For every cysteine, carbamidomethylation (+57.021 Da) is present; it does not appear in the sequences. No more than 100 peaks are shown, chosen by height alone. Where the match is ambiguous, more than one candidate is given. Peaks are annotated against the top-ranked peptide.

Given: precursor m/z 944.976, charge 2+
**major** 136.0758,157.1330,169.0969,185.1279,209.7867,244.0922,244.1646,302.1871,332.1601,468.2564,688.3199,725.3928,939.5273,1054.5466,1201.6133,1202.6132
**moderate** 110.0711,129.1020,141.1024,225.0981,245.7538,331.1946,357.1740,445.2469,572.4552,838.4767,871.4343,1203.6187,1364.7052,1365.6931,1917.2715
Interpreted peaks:
immonium H	110.0711
y1-H2O	129.1020
immonium Y	136.0758
int PA-CO	141.1024
a2	157.1330
int PA	169.0969
b2	185.1279
int HS	225.0981
int AGD	244.0922
y2	244.1646
y3	331.1946
int PAY	332.1601
b4	357.1740
y4	468.2564
b7	688.3199
y7	725.3928
y8	838.4767
y9	939.5273
y10	1054.5466
y11	1201.6133
y11+i	1202.6132
y11+2i	1203.6187
y12	1364.7052
Leading candidate: LAGDPAYFDTLGTVHSPK (firm)
Calculated monoisotopic mass: 1887.9367 Da; Backbone bonds with an ion: 11 of 17

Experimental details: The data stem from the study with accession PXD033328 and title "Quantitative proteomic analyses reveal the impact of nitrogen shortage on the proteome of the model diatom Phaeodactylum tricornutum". Sample organism: Phaeodactylum tricornutum. The study provides a reference proteome of the model diatom Phaeodactylum tricornutum under nitrogen shortage. Cells were grown for 7 days in triplicate flasks in nitrogen-rich (10N10P) or nitrate-free (00N10P) artificial seawater medium, and proteomes were compared by label-free quantitative proteomics. Experimental condition: strain: Pt1 CCMP2561; material: cells; time: 7 days. Cleaved with trypsin. The peptide ions were fragmented by HCD; the mass spectrometer was Q Exactive HF.